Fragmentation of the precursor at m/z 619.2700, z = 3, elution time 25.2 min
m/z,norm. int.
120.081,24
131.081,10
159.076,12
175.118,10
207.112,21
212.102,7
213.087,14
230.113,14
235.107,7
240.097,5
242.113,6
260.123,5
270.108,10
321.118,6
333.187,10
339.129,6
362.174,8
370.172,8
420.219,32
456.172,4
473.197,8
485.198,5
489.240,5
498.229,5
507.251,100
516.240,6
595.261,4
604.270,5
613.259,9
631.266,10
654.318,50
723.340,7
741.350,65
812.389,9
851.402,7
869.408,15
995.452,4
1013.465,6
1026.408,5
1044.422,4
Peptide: SATQQDPDGSGASFSSSAR, probability 99%
Chemical formula: C73H114N24O33
Calculated monoisotopic mass: 1854.7980 Da
Share of listed intensity explained: 94%
Bonds covered: 13 of 18
Taxon: Homo sapiens
Explained peaks:
| m/z | ion |
|---|---|
| 175.118 | y1 +R |
| 333.187 | y3 +SA |
| 420.219 | y4 +S |
| 507.251 | y5 +S |
| 654.318 | y6 +F |
| 741.350 | y7 +S |
| 812.389 | y8 +A |
| 869.408 | y9 +G |
| 1013.465 | y11 +GS |
| 159.076 | b2 +SA |
| 260.123 | b3 +T |
| 516.240 | b5 +QQ |
| 631.266 | b6 +D |
| 1044.422 | b11 |
| 489.240 | y5-18 |
| 723.340 | y7-18 |
| 362.174 | y7-18(2+) |
| 851.402 | y9-18 |
| 995.452 | y11-18 |
| 604.270 | y13-18(2+) |
| 242.113 | b3-18 |
| 370.172 | b4-18 |
| 498.229 | b5-18 |
| 1026.408 | b11-18 |
| 131.081 | a2 |
| 207.112 | internal-SF-28 |
| 212.102 | internal-TQ-18 |
| 213.087 | internal-DP |
| 230.113 | internal-TQ |
| 235.107 | internal-SF |
| 270.108 | internal-PDG |
| 456.172 | internal-QDPD |
| 473.197 | internal-TQQD |
| 485.198 | internal-PDGSGA |
| 120.081 | imm F |

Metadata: Derived from Homo sapiens. The data were collected using HCD fragmentation.